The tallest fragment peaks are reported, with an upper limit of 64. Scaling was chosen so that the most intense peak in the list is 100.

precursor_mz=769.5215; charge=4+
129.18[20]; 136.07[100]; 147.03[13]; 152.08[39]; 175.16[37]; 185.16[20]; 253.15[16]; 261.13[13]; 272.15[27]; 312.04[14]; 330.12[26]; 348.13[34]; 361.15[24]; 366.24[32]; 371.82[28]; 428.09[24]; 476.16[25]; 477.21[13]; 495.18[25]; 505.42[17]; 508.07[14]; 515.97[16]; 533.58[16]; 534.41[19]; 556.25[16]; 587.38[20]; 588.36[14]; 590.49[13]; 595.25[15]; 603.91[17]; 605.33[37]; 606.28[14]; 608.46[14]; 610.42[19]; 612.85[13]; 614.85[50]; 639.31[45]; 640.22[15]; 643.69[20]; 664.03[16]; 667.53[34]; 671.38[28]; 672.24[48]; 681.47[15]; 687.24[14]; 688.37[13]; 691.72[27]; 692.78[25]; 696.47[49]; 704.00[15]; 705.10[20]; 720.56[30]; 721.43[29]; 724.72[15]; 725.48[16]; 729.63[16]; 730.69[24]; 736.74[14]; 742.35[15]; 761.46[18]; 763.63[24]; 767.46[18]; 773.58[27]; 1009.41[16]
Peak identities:
y1 +R: 175.16
y3 +GE: 361.15
y4 +D: 476.16
y5 +E: 605.33
y6 +H: 742.35
y6^2: 371.82
b3 +LDH: 366.24
b4 +E: 495.18
b5 +L: 608.46
b3-H2O: 348.13
b11-H3PO4^2: 639.31
b12-H3PO4^2: 704.00
y5 M+1: 606.28
Likeliest peptide: LDHELS[Phospho]LDRESEAGT[Phospho]GS[Phospho]S[Phospho]EHEDGER
Probability correct: 0.60
Alternatives: LDHELSLDRES[Phospho]EAGT[Phospho]GS[Phospho]S[Phospho]EHEDGER (0.20); LDHELS[Phospho]LDRES[Phospho]EAGT[Phospho]GSS[Phospho]EHEDGER (0.05); LDHELS[Phospho]LDRES[Phospho]EAGTGS[Phospho]S[Phospho]EHEDGER (0.05)
Same sequence; the site is what is uncertain.

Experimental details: In terms of species, the sample is from Mus musculus. Data acquired on Orbitrap Fusion Lumos. Low-resolution MS/MS; allow 0.5 m/z on fragment masses.